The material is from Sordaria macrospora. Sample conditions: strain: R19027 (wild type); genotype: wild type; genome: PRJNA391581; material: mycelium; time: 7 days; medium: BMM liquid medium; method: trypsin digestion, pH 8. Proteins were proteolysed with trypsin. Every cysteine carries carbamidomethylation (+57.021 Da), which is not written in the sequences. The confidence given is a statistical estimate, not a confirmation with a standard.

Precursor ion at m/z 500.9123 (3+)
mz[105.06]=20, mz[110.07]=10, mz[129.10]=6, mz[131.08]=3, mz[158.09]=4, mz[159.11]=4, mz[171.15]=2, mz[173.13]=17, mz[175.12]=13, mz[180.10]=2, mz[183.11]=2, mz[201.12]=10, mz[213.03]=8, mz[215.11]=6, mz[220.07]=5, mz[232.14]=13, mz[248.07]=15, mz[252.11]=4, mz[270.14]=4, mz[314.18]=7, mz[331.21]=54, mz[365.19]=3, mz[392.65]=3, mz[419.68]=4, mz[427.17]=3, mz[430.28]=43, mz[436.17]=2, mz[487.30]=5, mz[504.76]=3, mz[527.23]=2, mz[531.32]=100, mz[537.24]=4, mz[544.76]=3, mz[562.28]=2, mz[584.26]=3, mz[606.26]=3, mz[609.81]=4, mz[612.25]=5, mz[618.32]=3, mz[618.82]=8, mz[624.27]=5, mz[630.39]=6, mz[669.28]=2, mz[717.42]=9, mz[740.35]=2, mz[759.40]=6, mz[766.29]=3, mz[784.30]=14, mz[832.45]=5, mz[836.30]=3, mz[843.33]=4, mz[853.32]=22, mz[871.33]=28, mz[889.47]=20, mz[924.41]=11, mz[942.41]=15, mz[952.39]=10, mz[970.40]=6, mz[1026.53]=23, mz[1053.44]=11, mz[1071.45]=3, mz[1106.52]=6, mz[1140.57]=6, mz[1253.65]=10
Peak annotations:
- y1 +R, 175.12
- y2 +G, 232.14
- y3 +V, 331.21
- y4 +V, 430.28
- y5 +T, 531.32
- y6 +V, 630.39
- y7 +S, 717.42
- y8 +D, 832.45
- y9 +G, 889.47
- y10 +H, 1026.53
- y11 +N, 1140.57
- y12 +L, 1253.65
- b2 +SC, 248.07
- b5 +LNH, 612.25
- b6 +G, 669.28
- b7 +D, 784.30
- b7²⁺, 392.65
- b8 +S, 871.33
- b8²⁺, 436.17
- b9 +V, 970.40
- b10 +T, 1071.45
- y1-NH3, 158.09
- y2-NH3, 215.11
- y3-NH3, 314.18
- y10-H2O²⁺, 504.76
- y11-NH3²⁺, 562.28
- y12-H2O²⁺, 618.32
- y12-NH3²⁺, 618.82
- b7-H2O, 766.29
- b8-H2O, 853.32
- b8-H2O²⁺, 427.17
- b9-H2O, 952.39
- b10-H2O, 1053.44
- b10-H2O²⁺, 527.23
- a2, 220.07
- a5, 584.26
- a9, 942.41
- int. VT-CO, 173.13
- int. VT-H2O, 183.11
- int. VT, 201.12
- int. NH, 252.11
- int. LNH, 365.19
- Imm-H, 110.07
Proposed peptides:
  SCLNHGDSVTVVGR (prob. 0.99)
PTMs: only the fixed ones | Formula: C60H101N21O22S | Calculated monoisotopic mass: 1499.7151 Da | Explained intensity: 83% | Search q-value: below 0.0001 | Taxon: Sordaria macrospora | Neutral mass: 1499.715 Da | Order taken from the database: S1-C2